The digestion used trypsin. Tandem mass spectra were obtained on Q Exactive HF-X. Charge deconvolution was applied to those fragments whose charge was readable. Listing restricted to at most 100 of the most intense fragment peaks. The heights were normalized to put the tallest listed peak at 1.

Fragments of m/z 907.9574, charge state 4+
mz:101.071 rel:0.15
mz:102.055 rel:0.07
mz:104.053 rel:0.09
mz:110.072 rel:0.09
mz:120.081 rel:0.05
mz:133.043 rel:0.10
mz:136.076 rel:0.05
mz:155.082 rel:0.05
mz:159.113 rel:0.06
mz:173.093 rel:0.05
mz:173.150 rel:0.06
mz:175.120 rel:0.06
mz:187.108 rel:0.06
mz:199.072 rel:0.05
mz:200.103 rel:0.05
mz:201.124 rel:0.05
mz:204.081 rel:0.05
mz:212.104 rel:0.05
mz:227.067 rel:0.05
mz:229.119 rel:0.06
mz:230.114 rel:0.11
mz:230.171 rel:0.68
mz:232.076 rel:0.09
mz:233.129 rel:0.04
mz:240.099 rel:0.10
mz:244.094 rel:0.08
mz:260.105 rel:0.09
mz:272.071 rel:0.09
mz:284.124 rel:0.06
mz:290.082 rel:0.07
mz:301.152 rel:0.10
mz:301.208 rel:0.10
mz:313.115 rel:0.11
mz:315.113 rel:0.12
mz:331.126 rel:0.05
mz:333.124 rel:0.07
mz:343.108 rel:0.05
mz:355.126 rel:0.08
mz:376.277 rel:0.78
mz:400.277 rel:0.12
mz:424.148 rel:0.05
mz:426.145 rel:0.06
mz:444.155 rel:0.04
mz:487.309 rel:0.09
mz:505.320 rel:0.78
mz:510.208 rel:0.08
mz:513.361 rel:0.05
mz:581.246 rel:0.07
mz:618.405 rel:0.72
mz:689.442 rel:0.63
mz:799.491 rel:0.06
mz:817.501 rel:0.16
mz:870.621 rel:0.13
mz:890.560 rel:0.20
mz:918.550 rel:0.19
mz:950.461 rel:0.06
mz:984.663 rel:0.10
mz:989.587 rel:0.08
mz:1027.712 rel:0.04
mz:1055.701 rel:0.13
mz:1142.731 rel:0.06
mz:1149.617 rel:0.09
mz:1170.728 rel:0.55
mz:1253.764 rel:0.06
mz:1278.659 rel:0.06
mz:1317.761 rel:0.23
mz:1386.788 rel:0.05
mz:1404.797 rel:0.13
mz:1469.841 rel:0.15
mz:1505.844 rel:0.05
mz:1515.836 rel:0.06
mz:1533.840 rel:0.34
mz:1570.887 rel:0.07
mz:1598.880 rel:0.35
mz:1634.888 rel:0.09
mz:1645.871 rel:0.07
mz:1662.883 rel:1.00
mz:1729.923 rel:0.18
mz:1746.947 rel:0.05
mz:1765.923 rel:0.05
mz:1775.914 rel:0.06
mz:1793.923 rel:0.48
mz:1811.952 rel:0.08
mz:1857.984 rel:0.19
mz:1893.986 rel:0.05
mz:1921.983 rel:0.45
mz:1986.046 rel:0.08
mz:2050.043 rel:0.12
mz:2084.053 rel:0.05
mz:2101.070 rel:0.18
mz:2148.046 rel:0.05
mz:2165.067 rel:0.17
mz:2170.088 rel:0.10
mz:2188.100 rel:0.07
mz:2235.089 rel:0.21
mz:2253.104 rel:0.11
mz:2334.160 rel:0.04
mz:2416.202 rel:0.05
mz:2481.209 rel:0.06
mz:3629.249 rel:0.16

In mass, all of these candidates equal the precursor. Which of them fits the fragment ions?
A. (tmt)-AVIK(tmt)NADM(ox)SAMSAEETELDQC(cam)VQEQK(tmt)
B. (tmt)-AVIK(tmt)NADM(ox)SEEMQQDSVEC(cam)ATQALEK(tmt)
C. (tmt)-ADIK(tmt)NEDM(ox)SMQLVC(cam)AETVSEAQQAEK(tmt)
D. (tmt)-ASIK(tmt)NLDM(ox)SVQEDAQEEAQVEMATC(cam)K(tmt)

The answer is B.

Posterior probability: 99%
Explained peaks: 1662.883 is b11 | 376.277 is y1 | 505.320 is y2 | 618.405 is y3 | 230.171 is cleaved tag | 689.442 is y4 | 1170.728 is b7 | 1793.923 is b12 | 1921.983 is b13 | 1598.880 is b11-CH4SO | 1533.840 is b10 | 1317.761 is b8 | 2235.089 is b16-NH3 | 1857.984 is b13-CH4SO | 918.550 is y6 | 2101.070 is b15-CH4SO | 1729.923 is b12-CH4SO | 2165.067 is b15 | 817.501 is y5 | 1469.841 is b10-CH4SO | 101.071 is immonium Q | 1404.797 is b9 | 1055.701 is b6 | 870.621 is b4 | 400.277 is b2 | 2050.043 is b14 | 315.113 is int(C(cam)AT-H2O) | 313.115 is int(QDS-H2O) | 230.114 is int(TQ) | 133.043 is immonium C(cam) | 301.208 is b1 | 984.663 is b5 | 301.152 is int(ATQ) | 104.053 is immonium M | 487.309 is y2-H2O | 260.105 is int(MQ) | 1634.888 is a11 | 232.076 is int(C(cam)A) | 272.071 is int(EC(cam)-H2O) | 1149.617 is y8 | 244.094 is int(QD) | 1986.046 is b14-CH4SO | 989.587 is y7 | 290.082 is int(EC(cam)) | 102.055 is immonium E | 333.124 is int(C(cam)AT) | 2188.100 is b16-CH4SO | 1278.659 is y9 | 159.113 is int(SV-CO) | 229.119 is int(VE) | 1515.836 is b10-H2O | 1253.764 is b8-CH4SO | 1775.914 is b12-H2O | 799.491 is y5-H2O | 187.108 is int(SV) | 1142.731 is a7 | 513.361 is b3 | 1386.788 is b9-H2O | 201.124 is int(VE-CO) | 204.081 is int(C(cam)A-CO) | 1765.923 is a12 | 200.103 is int(QA) | 173.093 is int(AT) | 155.082 is int(AT-H2O) | 2416.202 is b18-CH4SO | 331.126 is int(QDS) | 1893.986 is a13 | 212.104 is int(TQ-H2O) | 2148.046 is b15-NH3 | 1505.844 is a10 | 1027.712 is a6 | 2334.160 is b17-NH3